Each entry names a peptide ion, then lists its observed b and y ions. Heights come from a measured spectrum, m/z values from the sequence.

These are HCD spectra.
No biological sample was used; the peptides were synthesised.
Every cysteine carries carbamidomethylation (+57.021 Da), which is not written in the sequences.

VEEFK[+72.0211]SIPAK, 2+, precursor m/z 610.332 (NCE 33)
147.113 17 y1
218.150 8 y2
229.118 42 b2
315.203 100 y3
358.161 12 b3
358.221 2 y6 2+
428.287 10 y4
431.755 4 y7 2+
505.229 1 b4
515.319 21 y5
715.435 18 y6
862.503 22 y7
991.546 34 y8
1120.589 12 y9

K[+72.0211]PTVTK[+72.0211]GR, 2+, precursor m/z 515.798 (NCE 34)
175.119 24 y1
232.140 5 y2
298.176 25 b2
399.224 10 b3
400.232 2 b6 2+
415.740 42 y7 2+
432.257 7 y3
498.292 2 b4
533.304 42 y4
599.340 2 b5
632.373 38 y5
733.420 75 y6
830.473 100 y7
856.477 1 b7

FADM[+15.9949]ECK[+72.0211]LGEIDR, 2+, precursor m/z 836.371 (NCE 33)
175.119 64 y1
219.113 14 b2
290.146 21 y2
334.140 28 b3
403.230 28 y3
481.175 7 b4
532.273 11 y4
589.294 100 y5
610.218 6 b5
702.378 61 y6
902.494 40 y7

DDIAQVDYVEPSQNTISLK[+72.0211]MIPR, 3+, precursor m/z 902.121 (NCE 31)
175.119 8 y1
231.061 6 b2
272.172 100 y2
344.145 30 b3
385.256 22 y3
415.182 31 b4
458.768 1 y7 2+
516.296 15 y4
543.241 8 b5
642.309 13 b6
716.412 14 y5
778.927 23 y13 2+
829.496 8 y6
916.528 48 y7
920.400 4 b8
1019.468 4 b9
1029.613 22 y8
1130.660 11 y9
1148.511 1 b10
1244.703 7 y10
1245.563 1 b11
1372.762 5 y11
1459.794 4 y12
1556.846 7 y13
1685.889 2 y14